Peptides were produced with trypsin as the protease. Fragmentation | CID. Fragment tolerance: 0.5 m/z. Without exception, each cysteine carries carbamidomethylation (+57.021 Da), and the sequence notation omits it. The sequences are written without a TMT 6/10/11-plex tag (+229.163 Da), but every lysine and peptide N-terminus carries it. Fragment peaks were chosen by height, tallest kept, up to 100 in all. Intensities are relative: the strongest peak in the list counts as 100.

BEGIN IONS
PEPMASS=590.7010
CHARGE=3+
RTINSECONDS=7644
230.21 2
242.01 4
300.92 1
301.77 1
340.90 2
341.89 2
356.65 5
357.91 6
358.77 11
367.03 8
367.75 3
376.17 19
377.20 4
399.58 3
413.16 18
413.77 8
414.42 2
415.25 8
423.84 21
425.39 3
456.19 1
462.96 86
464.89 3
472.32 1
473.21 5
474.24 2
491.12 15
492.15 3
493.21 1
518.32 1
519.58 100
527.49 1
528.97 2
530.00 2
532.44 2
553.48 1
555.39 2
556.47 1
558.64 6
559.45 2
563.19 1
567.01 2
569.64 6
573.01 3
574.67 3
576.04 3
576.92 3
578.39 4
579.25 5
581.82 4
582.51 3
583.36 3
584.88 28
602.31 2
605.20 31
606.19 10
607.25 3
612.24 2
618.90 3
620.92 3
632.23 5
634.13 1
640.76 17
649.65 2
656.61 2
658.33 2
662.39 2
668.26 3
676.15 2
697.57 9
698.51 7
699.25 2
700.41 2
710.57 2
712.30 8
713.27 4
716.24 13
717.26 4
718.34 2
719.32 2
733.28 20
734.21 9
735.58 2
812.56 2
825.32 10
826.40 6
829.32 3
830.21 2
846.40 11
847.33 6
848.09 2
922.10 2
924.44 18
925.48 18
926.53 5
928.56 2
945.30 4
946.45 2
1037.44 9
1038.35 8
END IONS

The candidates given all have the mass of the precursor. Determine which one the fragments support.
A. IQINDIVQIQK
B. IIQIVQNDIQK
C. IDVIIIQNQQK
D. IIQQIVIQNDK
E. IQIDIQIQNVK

D fits best.

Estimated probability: 99%
Ions assigned: y1 376.17; y1 iso1 377.20; b5^2 413.16; y5^2 423.84; b6^2 462.96; y2 491.12; y2 iso1 492.15; b7^2 519.58; y3 605.20; y3 iso1 606.19; b9^2 640.76; b4 712.30; b4 iso1 713.27; y4-17 716.24; y4-17 iso1 717.26; y4 733.28; y4 iso1 734.21; b5 825.32; b5 iso1 826.40; y5 846.40; y5 iso1 847.33; b6 924.44; b7 1037.44